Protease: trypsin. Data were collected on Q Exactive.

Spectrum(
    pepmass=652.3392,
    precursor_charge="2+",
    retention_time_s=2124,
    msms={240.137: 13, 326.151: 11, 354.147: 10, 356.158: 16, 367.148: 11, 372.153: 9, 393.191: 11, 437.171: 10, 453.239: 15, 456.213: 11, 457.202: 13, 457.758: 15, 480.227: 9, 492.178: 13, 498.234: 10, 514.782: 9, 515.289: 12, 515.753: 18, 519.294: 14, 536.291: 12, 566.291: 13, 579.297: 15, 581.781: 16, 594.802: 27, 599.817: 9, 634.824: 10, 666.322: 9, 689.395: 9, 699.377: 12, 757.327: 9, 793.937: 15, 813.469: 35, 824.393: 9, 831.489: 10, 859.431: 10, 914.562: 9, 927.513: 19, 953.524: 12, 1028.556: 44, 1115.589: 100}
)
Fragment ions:
y4	519.29
y6 +LG	689.40
y8 +AA	831.49
y9^2+ +T(-h2o)	457.76
y11 +GG	1028.56
y11^2+	514.78
y12 +S	1115.59
y10-H2O	953.52
y13-H2O^2+	599.82
b5-H2O	372.15
Peptide: STSGGT(-h2o)AALGC(cam)LVK
How sure: 30%
Precursor neutral mass: 1302.664 Da